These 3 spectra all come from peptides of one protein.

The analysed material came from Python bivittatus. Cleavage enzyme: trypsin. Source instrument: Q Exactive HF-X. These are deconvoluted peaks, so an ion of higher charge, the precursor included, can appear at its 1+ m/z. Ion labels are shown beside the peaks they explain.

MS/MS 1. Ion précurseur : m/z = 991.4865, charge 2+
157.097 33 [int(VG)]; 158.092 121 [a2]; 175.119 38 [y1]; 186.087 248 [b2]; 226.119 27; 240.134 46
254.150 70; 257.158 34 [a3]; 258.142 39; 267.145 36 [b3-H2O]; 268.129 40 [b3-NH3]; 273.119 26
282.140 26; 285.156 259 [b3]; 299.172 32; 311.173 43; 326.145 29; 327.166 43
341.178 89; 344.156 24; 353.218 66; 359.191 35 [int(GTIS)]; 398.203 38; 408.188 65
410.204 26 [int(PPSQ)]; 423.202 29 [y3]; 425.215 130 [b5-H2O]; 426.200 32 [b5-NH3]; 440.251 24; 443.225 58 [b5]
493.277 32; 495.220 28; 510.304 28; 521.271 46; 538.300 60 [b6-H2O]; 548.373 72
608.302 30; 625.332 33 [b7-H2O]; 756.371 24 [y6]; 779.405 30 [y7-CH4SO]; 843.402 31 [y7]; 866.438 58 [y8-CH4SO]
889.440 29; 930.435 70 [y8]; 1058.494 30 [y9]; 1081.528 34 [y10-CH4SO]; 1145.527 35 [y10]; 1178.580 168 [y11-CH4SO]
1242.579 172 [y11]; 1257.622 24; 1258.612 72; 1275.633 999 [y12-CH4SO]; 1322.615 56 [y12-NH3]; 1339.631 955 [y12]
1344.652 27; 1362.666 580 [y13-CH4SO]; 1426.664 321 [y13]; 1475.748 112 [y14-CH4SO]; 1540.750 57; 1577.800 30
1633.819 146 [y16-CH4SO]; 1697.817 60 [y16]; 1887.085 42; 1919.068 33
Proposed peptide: NAVGTISPPSQSSGYIM(ox)TR
Reliability: 99%

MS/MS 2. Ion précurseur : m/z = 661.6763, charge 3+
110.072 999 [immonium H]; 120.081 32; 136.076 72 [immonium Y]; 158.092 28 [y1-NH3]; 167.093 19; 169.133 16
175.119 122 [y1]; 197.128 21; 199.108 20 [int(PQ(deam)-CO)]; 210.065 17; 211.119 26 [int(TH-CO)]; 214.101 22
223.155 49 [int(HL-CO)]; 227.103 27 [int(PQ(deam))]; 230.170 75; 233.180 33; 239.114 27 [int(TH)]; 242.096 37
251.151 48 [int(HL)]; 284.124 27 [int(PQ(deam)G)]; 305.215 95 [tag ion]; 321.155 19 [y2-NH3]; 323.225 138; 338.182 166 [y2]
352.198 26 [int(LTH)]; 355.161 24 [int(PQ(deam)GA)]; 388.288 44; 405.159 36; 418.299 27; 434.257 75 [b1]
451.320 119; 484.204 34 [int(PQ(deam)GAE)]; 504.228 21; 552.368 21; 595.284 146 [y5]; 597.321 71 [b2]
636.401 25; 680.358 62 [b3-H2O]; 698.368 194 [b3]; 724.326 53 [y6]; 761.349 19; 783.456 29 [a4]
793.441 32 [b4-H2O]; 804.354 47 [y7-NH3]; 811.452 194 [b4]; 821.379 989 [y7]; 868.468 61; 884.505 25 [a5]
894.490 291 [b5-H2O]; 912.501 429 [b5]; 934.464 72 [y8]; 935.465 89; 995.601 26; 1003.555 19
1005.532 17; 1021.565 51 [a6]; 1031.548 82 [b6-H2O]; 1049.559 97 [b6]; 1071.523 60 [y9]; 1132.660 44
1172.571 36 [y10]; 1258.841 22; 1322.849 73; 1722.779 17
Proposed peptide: (tmtpro)-EYTLTHLPQ(deam)GAEYR
Reliability: 99%

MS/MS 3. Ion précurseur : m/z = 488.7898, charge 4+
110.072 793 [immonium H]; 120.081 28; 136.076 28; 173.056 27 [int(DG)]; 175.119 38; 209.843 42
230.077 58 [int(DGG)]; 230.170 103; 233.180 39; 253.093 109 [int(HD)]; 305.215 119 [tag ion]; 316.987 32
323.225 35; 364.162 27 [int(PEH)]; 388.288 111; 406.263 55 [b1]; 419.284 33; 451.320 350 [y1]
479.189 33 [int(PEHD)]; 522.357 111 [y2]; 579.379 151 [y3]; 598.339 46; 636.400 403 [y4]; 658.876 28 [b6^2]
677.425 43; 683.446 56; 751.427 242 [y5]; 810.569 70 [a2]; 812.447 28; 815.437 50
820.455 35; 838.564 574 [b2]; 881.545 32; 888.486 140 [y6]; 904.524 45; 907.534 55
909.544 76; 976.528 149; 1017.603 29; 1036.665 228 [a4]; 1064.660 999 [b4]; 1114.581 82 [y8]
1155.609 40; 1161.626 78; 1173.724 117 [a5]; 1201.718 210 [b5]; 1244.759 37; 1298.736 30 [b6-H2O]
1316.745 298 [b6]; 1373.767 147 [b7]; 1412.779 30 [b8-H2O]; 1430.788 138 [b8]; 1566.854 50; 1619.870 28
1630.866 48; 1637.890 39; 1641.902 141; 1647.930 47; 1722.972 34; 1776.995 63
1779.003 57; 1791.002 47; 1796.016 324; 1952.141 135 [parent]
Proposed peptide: (tmtpro)-TK(tmtpro)PEHDGGAK(tmtpro)
Reliability: 99%

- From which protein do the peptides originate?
  Titin (TTN, A0A9F5I8Y1).